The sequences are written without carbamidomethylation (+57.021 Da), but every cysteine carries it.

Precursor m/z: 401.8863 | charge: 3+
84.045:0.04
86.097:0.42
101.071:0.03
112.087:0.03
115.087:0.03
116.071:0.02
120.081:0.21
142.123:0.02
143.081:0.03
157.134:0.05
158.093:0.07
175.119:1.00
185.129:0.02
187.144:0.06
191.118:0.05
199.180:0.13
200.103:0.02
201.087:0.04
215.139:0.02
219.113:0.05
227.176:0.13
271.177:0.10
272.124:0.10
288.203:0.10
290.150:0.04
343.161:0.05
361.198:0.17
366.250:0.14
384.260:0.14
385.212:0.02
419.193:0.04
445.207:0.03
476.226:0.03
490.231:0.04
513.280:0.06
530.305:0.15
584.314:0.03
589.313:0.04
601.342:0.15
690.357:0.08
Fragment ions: imm(E-H2O) (84.05); imm(L/I) (86.10); imm(Q) (101.07); imm(R-NH3) (112.09); int AA-CO (115.09); imm(F) (120.08); int AA (143.08); int AL-CO (157.13); y1-NH3 (158.09); y1 (175.12); int AL (185.13); a2 (191.12); int AQ (200.10); int AE (201.09); b2 (219.11); y2-NH3 (271.18); int AAE (272.12); y2 (288.20); b3 (290.15); int AAEA (343.16); b4 (419.19); b5 (490.23); y4-NH3 (513.28); y4 (530.31); y5-NH3 (584.31); y5 (601.34)
Peptide call: FAAEALAQNLR
Confidence: very high, 99%
Theoretical neutral mass: 1202.6408 Da | Share of listed intensity explained: 74% | Protein: Aldo-keto reductase [NADP+] (FRAAL2956, Q0RLK4) | Location: 212-222 | Protein's organism: Frankia alni | Neutral mass: 1202.637 Da

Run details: The sample under study is from Frankia alni ACN14a. Sample details: strain: ACN14a. Proteolytic enzyme: trypsin. The peptides were measured on Q Exactive.